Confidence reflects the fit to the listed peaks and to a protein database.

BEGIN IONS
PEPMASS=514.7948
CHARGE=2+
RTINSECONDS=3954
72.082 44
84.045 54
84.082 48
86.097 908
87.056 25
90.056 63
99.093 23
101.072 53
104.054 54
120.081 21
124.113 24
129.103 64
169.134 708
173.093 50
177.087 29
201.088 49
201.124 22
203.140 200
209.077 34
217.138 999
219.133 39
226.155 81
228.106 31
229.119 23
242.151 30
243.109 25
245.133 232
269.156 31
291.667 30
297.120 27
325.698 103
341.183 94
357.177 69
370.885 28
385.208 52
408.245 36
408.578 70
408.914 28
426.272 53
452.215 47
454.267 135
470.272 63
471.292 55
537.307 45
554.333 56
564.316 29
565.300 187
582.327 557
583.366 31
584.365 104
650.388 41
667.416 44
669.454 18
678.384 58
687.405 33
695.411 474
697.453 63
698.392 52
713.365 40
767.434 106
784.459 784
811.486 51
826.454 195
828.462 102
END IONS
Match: IMPKDIQLA - 98%
Modified residues: none
Calculated monoisotopic mass: 1027.5736 Da
Mass error: +1.4 ppm
Intensity explained: 67%
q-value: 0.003
Stretches of unproven order: I1-M2, K4-I6
Explained peaks:
imm. Q-NH3	84.045
imm. K-NH3	84.082
imm. L/I	86.097
y1+	90.056
imm. Q	101.072
imm. M	104.054
int. DI-CO	201.124
y2+	203.140
a2+	217.138
int. PK	226.155
int. DI	229.119
int. IQ	242.151
b2+	245.133
b6-NH3++	341.183
int. DIQ	357.177
y4-H2O+	426.272
int. PKDI	454.267
int. PKDIQ	582.327
y6+	687.405
int. PKDIQL	695.411
b6+	698.392
y7-NH3+	767.434
y7+	784.459
b7+	826.454

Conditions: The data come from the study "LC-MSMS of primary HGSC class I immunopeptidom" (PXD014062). Sampled organism(s): Homo sapiens. Conditions of this sample: material: ovarian tumor tissue; clinical group: high-grade serous ovarian carcinoma; extract: MHC class I immunoprecipitated peptides (W6/32). Which protease was used? None; the peptides were measured undigested. Instrument = Q Exactive HF.